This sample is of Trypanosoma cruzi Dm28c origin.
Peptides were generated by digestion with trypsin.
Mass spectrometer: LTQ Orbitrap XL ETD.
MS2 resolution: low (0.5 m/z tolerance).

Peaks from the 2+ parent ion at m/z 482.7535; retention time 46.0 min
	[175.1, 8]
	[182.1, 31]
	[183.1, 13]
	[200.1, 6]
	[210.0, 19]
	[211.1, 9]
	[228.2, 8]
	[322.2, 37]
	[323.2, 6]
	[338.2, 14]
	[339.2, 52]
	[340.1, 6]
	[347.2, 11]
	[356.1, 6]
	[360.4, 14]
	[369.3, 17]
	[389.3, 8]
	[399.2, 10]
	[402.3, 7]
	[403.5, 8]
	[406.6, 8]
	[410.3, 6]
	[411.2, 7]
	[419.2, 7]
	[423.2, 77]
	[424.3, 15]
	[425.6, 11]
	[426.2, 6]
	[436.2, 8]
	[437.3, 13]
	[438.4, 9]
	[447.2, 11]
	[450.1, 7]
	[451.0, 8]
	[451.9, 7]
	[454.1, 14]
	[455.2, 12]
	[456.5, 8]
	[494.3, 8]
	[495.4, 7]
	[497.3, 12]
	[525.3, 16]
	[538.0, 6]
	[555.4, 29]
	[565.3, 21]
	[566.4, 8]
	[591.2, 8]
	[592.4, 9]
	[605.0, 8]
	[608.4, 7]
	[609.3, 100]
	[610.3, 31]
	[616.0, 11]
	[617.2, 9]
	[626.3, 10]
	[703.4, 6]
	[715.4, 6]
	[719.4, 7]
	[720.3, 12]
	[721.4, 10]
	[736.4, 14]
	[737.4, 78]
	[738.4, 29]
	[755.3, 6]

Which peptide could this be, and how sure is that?
1) QVQWTFR	99%

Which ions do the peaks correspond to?
175.1 y1, 200.1 a2, 210.0 b2-H2O, 228.2 b2, 322.2 y2, 338.2 b3-H2O, 339.2 b3-NH3, 356.1 b3, 369.3 y5++, 423.2 y3, 424.3 y3 M+1, 609.3 y4, 610.3 y4 M+1, 626.3 b5-NH3, 719.4 y5-H2O, 720.3 y5-NH3, 737.4 y5, 738.4 y5 M+1

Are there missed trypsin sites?
It has none.

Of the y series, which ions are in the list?
y1, y2, y3, y4 and y5.

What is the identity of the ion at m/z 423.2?
m/z 423.2 corresponds to y3, i.e. the last 3 residues (TFR), charge 1+.